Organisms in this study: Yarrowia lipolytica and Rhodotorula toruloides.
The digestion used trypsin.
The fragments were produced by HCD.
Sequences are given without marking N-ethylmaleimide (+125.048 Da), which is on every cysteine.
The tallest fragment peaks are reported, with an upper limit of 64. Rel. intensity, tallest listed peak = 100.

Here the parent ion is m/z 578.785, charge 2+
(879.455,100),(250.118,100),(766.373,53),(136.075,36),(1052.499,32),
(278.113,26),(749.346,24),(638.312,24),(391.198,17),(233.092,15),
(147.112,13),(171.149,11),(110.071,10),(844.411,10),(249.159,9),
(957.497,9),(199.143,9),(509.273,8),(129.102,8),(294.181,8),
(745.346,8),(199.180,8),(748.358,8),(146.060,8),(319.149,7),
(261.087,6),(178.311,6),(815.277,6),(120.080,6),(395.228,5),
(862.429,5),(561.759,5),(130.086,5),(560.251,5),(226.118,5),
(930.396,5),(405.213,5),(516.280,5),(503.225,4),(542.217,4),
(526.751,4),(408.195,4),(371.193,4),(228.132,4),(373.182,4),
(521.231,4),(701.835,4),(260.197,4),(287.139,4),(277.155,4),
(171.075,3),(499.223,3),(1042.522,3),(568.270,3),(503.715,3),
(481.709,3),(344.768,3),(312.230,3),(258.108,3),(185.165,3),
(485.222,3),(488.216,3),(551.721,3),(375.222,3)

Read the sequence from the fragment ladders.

The precursor has m/z 578.785 and charge 2+, which gives a neutral mass of 1155.555 Da.

y-ion series, C-terminus onward, starting at 19.018 (water plus a proton):
y1 147.112: +128.094 = K
y2 294.181: +147.069 = F
y3 395.228: +101.047 = T
y4 509.273: +114.045 = N
y5 638.312: +129.039 = E
y6 766.373: +128.061 = Q
y7 879.455: +113.082 = L/I
y8 1042.522: +163.067 = Y
MH+ - last y ion: 114.04 = N

b ladder as read from the N-terminus, with a proton (1.007) as the base:
b2 278.113: +277.106 = maybe N + Y; order not shown
b3 391.198: +113.085 = L/I

The matching sequence is NYLQENTFK, which has a calculated mass of 1155.556 Da. The ladders do not distinguish L from I.

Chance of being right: 0.99
What each peak is: 147.112 is y1, 294.181 is y2, 395.228 is y3, 509.273 is y4, 638.312 is y5, 766.373 is y6, 879.455 is y7, 1042.522 is y8, 278.113 is b2, 391.198 is b3, 129.102 is y1-H2O, 130.086 is y1-NH3, 277.155 is y2-NH3, 748.358 is y6-H2O, 749.346 is y6-NH3, 862.429 is y7-NH3, 261.087 is b2-NH3, 373.182 is b3-H2O, 250.118 is a2, 258.108 is internal QE, 371.193 is internal LQE, 405.213 is internal YLQ, 120.080 is imm(F), 136.075 is imm(Y)